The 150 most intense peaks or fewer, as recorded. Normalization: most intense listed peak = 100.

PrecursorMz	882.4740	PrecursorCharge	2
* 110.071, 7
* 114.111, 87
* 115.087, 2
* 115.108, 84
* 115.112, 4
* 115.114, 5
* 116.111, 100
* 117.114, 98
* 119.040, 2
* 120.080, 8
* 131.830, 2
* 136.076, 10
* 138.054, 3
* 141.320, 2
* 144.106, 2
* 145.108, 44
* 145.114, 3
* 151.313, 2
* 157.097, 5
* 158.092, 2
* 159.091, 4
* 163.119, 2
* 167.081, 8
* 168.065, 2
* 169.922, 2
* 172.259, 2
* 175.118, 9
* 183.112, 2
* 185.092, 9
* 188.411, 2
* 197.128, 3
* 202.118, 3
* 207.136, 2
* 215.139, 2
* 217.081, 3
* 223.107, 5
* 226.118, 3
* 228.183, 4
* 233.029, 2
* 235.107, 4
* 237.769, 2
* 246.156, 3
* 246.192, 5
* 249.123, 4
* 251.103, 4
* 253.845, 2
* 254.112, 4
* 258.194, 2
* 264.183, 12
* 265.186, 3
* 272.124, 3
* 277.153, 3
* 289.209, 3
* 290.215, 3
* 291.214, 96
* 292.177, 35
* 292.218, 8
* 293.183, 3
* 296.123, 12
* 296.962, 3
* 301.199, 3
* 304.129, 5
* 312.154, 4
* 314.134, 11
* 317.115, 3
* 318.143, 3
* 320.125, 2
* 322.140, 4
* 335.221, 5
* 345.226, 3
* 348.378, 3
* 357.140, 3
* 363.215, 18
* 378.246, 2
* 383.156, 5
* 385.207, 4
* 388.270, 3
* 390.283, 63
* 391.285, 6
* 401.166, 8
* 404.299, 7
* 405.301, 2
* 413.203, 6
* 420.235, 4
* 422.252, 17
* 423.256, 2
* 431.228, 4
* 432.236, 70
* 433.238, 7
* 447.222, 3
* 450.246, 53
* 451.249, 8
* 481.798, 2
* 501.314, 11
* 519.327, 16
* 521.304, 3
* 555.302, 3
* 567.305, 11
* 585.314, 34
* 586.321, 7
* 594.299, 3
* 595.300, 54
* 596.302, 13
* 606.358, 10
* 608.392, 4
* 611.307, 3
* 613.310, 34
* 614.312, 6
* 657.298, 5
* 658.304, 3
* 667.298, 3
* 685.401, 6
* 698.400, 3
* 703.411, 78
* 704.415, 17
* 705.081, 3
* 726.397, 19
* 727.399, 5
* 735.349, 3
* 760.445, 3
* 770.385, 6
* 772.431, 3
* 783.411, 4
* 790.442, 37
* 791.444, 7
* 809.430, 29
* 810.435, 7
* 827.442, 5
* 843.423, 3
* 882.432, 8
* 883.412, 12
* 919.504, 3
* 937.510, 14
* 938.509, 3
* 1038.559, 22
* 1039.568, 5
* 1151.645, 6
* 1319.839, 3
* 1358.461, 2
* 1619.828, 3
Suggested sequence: [iTRAQ4plex]-FASYLTFSPSEVK[iTRAQ4plex] [99%]
Modifications: an iTRAQ 4-plex tag on the N-terminus and an iTRAQ 4-plex tag on K13; Chemical formula: C78[13C]6H126N16[15N]2O23; From protein: Delta-1-pyrroline-5-carboxylate synthase (Aldh18a1, Q9Z110); Taxon: Mus musculus; Order not shown by the fragments: none
Peak labels: 114.111 [reporter ion]; 115.108 [reporter ion]; 115.112 [reporter ion]; 115.114 [reporter ion]; 116.111 [reporter ion]; 117.114 [reporter ion]; 120.080 [imm. F]; 136.076 [imm. Y]; 145.108 [whole tag]; 157.097 [internal SP-CO]; 167.081 [internal SP-H2O]; 185.092 [internal SP]; 197.128 [internal LT-H2O]; 215.139 [internal LT]; 217.081 [internal SE]; 223.107 [internal SY-CO]; 235.107 [internal FS]; 249.123 [internal TF]; 251.103 [internal SY]; 254.112 [internal SPS-H2O]; 264.183 [a1]; 265.186 [a1 M+1]; 272.124 [internal SPS]; 277.153 [internal YL]; 291.214 [y1]; 292.177 [b1]; 292.218 [y1 M+1]; 293.183 [b1 M+1]; 296.123 [internal PSE-H2O]; 304.129 [internal ASY-H2O]; 314.134 [internal PSE]; 322.140 [internal ASY]; 335.221 [a2]; 363.215 [b2]; 390.283 [y2]; 391.285 [y2 M+1]; 401.166 [internal SPSE]; 413.203 [internal PSEV]; 422.252 [a3]; 423.256 [a3 M+1]; 432.236 [b3-H2O]; 433.238 [b3-H2O M+1]; 450.246 [b3]; 451.249 [b3 M+1]; 501.314 [y3-H2O]; 519.327 [y3]; 585.314 [a4]; 586.321 [a4 M+1]; 595.300 [b4-H2O]; 596.302 [b4-H2O M+1]; 606.358 [y4]; 613.310 [b4]; 614.312 [b4 M+1]; 685.401 [y5-H2O]; 698.400 [a5]; 703.411 [y5]; 704.415 [y5 M+1]; 726.397 [b5]; 727.399 [b5 M+1]; 772.431 [y6-H2O]; 790.442 [y6]; 791.444 [y6 M+1]; 809.430 [b6-H2O]; 810.435 [b6-H2O M+1]; 827.442 [b6]; 919.504 [y7-H2O]; 937.510 [y7]; 938.509 [y7 M+1]; 1038.559 [y8]; 1039.568 [y8 M+1]; 1151.645 [y9]

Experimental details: The specimen is from Mus musculus. Experimental condition: material: sperm; itraq mix: Cmtm4 knockout and wild type. For digestion, trypsin was used. Instrument | Q Exactive.